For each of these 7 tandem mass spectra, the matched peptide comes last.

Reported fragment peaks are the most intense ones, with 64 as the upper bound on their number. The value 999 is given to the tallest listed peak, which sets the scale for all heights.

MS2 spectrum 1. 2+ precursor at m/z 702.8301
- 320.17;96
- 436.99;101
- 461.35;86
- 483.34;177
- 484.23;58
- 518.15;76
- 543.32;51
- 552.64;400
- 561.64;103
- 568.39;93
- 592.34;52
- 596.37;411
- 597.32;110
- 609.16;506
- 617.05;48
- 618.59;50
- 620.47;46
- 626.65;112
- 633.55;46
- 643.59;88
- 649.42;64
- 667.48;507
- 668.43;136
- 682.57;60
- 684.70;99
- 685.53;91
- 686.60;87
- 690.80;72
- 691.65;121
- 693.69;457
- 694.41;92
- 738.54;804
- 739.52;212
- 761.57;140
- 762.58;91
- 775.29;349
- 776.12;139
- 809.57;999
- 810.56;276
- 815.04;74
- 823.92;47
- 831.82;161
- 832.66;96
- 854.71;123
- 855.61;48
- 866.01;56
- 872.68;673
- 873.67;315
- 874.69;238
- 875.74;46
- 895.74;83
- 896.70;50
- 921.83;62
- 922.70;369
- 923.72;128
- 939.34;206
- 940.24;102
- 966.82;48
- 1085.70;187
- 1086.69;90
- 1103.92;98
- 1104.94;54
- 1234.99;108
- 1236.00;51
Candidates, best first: {"DGFYIAPAFM[Oxidation]EK": "90%"}
Mods: oxidation on M10 | Matched intensity: 48% | Measured neutral mass: 1403.646 Da | Order taken from the database: D1-G2, P7-K12
Annotation:
m/z 320.17: b3
m/z 483.34: b4
m/z 484.23: b4 isotope
m/z 543.32: y9^2
m/z 568.39: a5
m/z 596.37: b5
m/z 597.32: b5 isotope
m/z 617.05: y10^2
m/z 649.42: b6-H2O
m/z 667.48: b6
m/z 668.43: b6 isotope
m/z 693.69: parent-H2O^2
m/z 738.54: y6
m/z 739.52: y6 isotope
m/z 809.57: y7
m/z 810.56: y7 isotope
m/z 922.70: y8
m/z 923.72: y8 isotope
m/z 1085.70: y9
m/z 1086.69: y9 isotope

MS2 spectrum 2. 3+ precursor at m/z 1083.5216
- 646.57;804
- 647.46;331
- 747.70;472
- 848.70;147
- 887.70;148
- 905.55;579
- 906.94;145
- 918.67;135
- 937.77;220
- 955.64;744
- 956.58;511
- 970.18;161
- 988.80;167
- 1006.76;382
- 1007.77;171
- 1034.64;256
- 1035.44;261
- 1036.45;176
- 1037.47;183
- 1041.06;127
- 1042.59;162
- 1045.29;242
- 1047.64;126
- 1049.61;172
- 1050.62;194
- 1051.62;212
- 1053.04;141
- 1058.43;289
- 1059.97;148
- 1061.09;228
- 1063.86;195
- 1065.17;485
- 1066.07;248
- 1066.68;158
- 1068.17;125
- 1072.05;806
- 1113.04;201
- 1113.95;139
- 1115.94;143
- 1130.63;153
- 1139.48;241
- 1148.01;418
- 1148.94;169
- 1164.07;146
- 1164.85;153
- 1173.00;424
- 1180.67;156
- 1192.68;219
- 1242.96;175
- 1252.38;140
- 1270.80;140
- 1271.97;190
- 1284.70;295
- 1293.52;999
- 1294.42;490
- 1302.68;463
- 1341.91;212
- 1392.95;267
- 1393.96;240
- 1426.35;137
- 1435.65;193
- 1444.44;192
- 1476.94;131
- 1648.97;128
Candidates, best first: {"LPSSTGPTDVPASGQTTEQTESATGTTPSVTSR": "90%"}
Mods: none | Matched intensity: 40% | Measured neutral mass: 3247.543 Da | Order taken from the database: L1-V10, P11-A12, S13-E21, S22-A23, P28-R33
Annotation:
m/z 646.57: y6
m/z 647.46: y6 isotope
m/z 747.70: y7
m/z 848.70: y8
m/z 887.70: y9-H2O
m/z 905.55: y9
m/z 955.64: b10
m/z 956.58: b10 isotope
m/z 1006.76: y10
m/z 1007.77: y10 isotope
m/z 1063.86: y21^2
m/z 1148.01: y23^2
m/z 1164.85: y12
m/z 1173.00: b24^2
m/z 1242.96: b26-H2O^2
m/z 1293.52: b27-H2O^2 or y13
m/z 1341.91: b28-H2O^2

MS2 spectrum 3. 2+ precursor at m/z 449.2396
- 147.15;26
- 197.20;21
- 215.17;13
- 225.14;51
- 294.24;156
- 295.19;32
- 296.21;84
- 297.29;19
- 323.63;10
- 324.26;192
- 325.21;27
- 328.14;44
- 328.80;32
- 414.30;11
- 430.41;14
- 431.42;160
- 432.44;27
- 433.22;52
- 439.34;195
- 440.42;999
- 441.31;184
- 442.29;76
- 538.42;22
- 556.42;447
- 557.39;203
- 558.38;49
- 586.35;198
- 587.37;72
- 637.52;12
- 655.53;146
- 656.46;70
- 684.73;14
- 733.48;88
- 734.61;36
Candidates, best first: {"ELVDFFK": "99%"}
Mods: none | Matched intensity: 83% | Measured neutral mass: 896.465 Da | Order taken from the database: E1-L2
Annotation:
m/z 147.15: y1
m/z 215.17: a2
m/z 225.14: b2-H2O
m/z 294.24: y2
m/z 324.26: b3-H2O
m/z 328.14: y5^2
m/z 439.34: b4-H2O
m/z 440.42: parent-H2O^2
m/z 441.31: y3
m/z 442.29: y3 isotope
m/z 538.42: y4-H2O
m/z 556.42: y4
m/z 557.39: y4 isotope
m/z 586.35: b5-H2O
m/z 655.53: y5
m/z 656.46: y5 isotope
m/z 733.48: b6-H2O
m/z 734.61: b6-H2O isotope

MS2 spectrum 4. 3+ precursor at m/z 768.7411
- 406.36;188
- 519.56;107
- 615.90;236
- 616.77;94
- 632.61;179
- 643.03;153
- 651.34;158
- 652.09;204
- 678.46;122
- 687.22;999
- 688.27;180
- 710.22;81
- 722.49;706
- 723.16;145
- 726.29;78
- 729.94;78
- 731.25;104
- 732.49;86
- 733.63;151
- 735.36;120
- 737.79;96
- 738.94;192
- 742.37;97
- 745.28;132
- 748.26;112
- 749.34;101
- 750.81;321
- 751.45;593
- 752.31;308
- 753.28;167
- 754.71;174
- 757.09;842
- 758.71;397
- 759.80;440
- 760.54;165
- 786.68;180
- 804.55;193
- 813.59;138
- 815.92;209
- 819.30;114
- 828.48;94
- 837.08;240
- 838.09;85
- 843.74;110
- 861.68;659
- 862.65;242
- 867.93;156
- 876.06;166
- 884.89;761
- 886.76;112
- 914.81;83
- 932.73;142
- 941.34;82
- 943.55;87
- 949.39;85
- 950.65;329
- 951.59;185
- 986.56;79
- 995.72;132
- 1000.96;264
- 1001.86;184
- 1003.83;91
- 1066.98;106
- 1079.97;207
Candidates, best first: {"QATTETWLVEAAAAGATILTGTK": "90%"}
Mods: none | Matched intensity: 41% | Measured neutral mass: 2303.201 Da | Order taken from the database: Q1-A11, G21-K23
Annotation:
m/z 406.36: y4
m/z 519.56: y5
m/z 615.90: b11^2
m/z 632.61: y6
m/z 651.34: b12^2
m/z 687.22: b13^2
m/z 722.49: b14^2
m/z 733.63: y7
m/z 750.81: b15^2
m/z 804.55: y8
m/z 837.08: y17^2 or b17^2
m/z 861.68: y9
m/z 862.65: y9 isotope
m/z 884.89: b18-H2O^2
m/z 932.73: y10
m/z 986.56: y11-NH3
m/z 1000.96: b20^2
m/z 1003.83: y11

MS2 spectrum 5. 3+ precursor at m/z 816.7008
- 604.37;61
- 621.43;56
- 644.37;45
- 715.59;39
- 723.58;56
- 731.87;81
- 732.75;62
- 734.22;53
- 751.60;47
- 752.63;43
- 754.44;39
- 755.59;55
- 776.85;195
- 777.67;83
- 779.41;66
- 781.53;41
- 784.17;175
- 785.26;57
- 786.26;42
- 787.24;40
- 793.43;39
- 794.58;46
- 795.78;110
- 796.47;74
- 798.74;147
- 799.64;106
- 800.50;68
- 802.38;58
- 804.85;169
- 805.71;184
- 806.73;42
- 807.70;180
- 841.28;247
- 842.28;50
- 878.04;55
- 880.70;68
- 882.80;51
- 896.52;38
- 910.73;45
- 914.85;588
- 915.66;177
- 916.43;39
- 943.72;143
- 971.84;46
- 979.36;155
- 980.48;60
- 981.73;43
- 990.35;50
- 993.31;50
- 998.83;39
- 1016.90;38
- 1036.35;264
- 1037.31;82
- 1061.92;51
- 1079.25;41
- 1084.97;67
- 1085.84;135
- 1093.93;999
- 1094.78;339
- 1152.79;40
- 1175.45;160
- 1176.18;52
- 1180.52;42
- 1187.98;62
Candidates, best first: {"VYDNEFESQFYM[Oxidation]IYDANKR": "90%"}
Mods: oxidation on M12 | Matched intensity: 35% | Measured neutral mass: 2447.081 Da | Order taken from the database: E7-R19
Annotation:
m/z 841.28: y13^2
m/z 914.85: y14^2
m/z 979.36: y15^2
m/z 1036.35: y16^2
m/z 1093.93: y17^2
m/z 1175.45: y18^2

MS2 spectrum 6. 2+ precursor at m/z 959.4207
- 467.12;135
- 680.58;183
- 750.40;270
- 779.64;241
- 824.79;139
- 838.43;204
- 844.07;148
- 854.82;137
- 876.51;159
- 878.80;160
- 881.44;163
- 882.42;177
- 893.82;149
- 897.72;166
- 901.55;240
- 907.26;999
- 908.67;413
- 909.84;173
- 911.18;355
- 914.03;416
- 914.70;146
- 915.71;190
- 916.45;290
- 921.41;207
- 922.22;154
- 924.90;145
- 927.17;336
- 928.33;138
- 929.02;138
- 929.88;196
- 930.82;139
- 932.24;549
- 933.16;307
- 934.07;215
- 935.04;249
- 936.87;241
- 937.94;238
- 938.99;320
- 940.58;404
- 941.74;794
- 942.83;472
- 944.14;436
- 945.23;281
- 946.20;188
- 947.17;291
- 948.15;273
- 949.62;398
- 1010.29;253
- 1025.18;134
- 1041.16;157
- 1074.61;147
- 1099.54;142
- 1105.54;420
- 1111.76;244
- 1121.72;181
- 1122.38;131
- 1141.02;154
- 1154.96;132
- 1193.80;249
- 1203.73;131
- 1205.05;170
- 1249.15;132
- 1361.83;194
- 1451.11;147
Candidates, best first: {"EESSEYDEGIVTQEFR": "90%"}
Mods: none | Matched intensity: 8% | Measured neutral mass: 1916.827 Da | Order taken from the database: E1-Y6, D7-E8, G9-I10, T12-R16
Annotation:
m/z 680.58: y5
m/z 779.64: y6
m/z 949.62: y8
m/z 1121.72: b10-H2O
m/z 1193.80: y10

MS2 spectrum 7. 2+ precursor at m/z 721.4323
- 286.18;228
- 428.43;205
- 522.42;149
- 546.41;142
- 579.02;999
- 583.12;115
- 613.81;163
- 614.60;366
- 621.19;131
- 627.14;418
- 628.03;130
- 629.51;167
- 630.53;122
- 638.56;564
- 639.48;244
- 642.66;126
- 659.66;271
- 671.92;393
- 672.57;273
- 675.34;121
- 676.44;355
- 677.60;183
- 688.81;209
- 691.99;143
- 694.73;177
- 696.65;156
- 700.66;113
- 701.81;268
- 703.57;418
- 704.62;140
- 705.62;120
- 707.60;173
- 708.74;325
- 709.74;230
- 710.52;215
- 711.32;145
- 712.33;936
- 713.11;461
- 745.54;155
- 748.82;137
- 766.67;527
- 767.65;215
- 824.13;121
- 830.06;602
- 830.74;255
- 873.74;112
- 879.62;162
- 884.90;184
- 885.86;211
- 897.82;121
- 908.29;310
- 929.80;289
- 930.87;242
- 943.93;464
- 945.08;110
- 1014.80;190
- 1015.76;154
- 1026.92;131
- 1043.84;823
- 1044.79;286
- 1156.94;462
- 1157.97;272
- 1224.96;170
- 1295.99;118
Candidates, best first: {"VWINYKPLPLAK": "99%"}
Mods: none | Matched intensity: 47% | Measured neutral mass: 1440.850 Da | Order taken from the database: P7-L8, P9-L10
Annotation:
m/z 286.18: b2
m/z 428.43: y4
m/z 522.42: y9^2
m/z 579.02: y10^2
m/z 638.56: y6
m/z 639.48: y6 isotope
m/z 659.66: b5-NH3
m/z 671.92: y11^2
m/z 676.44: b5
m/z 677.60: b5 isotope
m/z 712.33: parent-H2O^2
m/z 766.67: y7
m/z 767.65: y7 isotope
m/z 929.80: y8
m/z 1014.80: b8
m/z 1015.76: b8 isotope
m/z 1043.84: y9
m/z 1044.79: y9 isotope
m/z 1156.94: y10
m/z 1157.97: y10 isotope
m/z 1224.96: b10
m/z 1295.99: b11

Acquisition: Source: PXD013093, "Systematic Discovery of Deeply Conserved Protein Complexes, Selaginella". Sample from Selaginella moellendorffii. Proteins were cut into peptides with trypsin. Acquisition instrument: Orbitrap Fusion Lumos. Expect fragment mass errors of up to 0.5 m/z.